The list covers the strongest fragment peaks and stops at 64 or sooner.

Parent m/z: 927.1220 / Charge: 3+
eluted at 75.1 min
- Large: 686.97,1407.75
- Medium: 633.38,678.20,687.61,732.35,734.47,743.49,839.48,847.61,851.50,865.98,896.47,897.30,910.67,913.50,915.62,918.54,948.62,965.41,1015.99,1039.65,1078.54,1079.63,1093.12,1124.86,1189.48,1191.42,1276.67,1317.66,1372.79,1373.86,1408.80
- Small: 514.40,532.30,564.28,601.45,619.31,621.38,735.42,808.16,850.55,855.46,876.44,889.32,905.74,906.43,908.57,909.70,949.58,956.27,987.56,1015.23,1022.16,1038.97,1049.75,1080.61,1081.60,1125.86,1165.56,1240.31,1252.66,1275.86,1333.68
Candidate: [+42.0106]-STATESMTNLSELPPVMTLTTNAAEK
Certainty: 99%
Precursor error: +5.0 ppm; Matched intensity: 61%; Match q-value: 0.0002; Organism: Acidithiobacillus caldus; Measured neutral mass: 2778.344 Da; Residues whose order the peaks leave open: S1-S6, T8-L10, P14-V16, T21-A24, E25-K26
Fragment annotation:
619.31 b6
633.38 y6
678.20 y13-H2O^2
686.97 y13^2
732.35 b7-H2O
734.47 y7
735.42 y7 13C
743.49 y14^2
808.16 y15^2
847.61 y8
948.62 y9
949.58 y9 13C
965.41 b9 or y18^2
1015.99 y19^2
1078.54 b10
1079.63 y10
1080.61 y10 13C
1124.86 y21^2 or b21^2
1165.56 b11
1252.66 b24^2
1276.67 b12-H2O
1372.79 y13
1373.86 y13 13C
1407.75 b13
1408.80 b13 13C

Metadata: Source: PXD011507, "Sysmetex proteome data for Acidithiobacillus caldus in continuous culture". The sample analysed here came from Acidithiobacillus caldus. Reference proteome of the acidophilic sulfur-oxidising bacterium Acidithiobacillus caldus grown axenically in continuous culture, part of a biomining project studying planktonic and biofilm cells of single and mixed acidophile cultures on chalcopyrite. Recorded for this sample: strain: DSM 8584; genome: GCF_000175575.2; setting: axenic continuous culture, 38 °C; medium: Mackintosh basal salt medium with 5 mM potassium tetrathionate, pH 2.0. Protein cleavage by trypsin. Fragmentation by CID; spectra measured on LTQ Orbitrap Elite. The fragment scans are low resolution (about ±0.5 m/z).